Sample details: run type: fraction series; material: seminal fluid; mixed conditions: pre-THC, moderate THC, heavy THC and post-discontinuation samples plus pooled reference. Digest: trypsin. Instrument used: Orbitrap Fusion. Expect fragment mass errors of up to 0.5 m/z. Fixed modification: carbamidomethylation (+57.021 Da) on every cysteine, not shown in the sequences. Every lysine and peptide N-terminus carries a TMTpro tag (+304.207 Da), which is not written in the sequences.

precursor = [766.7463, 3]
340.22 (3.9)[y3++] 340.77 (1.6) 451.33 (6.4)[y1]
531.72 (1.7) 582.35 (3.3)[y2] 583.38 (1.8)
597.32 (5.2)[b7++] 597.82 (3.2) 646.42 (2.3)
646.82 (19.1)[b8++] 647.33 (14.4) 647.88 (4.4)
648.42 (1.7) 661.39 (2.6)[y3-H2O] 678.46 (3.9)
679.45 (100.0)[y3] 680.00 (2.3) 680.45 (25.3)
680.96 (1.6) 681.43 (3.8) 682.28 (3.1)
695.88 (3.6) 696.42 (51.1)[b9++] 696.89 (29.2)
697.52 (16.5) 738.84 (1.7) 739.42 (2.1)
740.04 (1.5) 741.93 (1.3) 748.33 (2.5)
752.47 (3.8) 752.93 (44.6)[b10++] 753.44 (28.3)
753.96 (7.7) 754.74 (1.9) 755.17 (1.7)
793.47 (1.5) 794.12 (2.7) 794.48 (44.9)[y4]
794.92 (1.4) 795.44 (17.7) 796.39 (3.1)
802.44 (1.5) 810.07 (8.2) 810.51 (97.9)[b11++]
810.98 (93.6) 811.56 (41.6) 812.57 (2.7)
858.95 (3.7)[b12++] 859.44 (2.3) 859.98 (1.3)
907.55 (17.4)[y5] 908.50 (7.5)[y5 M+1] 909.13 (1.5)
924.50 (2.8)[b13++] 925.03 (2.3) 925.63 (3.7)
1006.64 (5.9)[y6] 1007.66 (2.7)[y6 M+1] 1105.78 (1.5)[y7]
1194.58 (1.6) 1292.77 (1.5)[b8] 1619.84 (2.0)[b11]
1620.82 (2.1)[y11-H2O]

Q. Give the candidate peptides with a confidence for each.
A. AHFDTWMVVLDPMK [99%]

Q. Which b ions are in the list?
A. b7, b8, b9, b10, b11, b12 and b13.